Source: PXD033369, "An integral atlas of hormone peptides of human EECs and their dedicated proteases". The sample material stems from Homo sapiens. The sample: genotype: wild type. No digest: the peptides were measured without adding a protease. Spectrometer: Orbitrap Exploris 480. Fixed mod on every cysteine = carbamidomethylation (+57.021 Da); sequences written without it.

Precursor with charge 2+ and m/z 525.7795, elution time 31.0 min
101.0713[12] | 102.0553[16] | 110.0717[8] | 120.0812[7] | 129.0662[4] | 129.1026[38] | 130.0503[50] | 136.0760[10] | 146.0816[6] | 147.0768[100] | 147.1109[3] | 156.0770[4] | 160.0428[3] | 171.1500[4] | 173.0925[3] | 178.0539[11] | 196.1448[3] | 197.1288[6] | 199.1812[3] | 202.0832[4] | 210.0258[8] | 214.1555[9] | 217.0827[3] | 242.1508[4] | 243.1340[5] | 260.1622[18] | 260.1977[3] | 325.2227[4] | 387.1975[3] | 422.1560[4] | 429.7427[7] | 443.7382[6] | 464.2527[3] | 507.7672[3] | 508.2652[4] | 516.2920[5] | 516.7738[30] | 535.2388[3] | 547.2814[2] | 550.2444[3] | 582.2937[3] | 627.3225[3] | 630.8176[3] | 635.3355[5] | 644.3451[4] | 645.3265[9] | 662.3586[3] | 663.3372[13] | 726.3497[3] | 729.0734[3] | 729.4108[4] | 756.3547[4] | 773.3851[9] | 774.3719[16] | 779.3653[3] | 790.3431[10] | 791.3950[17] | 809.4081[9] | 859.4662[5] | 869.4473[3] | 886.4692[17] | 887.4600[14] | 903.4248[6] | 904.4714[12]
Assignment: QIKYEELQ - confident, 98%
Formula: C47H75N11O16
Theoretical neutral mass: 1049.5393 Da
Precursor mass error: +4.9 ppm
Bond coverage: 4 of 7
Source protein: Keratin, type II cytoskeletal 8 (KRT8, P05787)
Organism: Homo sapiens
Observed mass: 1049.544 Da
Order not fixed by the main ion series: Q1-I2, K3-E5
Labelled peaks:
m/z 147.0768: y1 +Q
m/z 260.1622: y2 +L
m/z 809.4081: y6
m/z 242.1508: b2 +QI
m/z 662.3586: b5 +KYE
m/z 791.3950: b6 +E
m/z 904.4714: b7 +L
m/z 129.0662: y1-H2O
m/z 130.0503: y1-NH3
m/z 243.1340: y2-NH3
m/z 644.3451: b5-H2O
m/z 645.3265: b5-NH3
m/z 773.3851: b6-H2O
m/z 774.3719: b6-NH3
m/z 387.1975: b6-H2O^2+
m/z 886.4692: b7-H2O
m/z 887.4600: b7-NH3
m/z 443.7382: b7-H2O^2+
m/z 101.0713: a1
m/z 214.1555: a2
m/z 516.7738: precursor-H2O^2+
m/z 422.1560: int YEE
m/z 535.2388: int YEEL
m/z 102.0553: E immonium
m/z 136.0760: Y immonium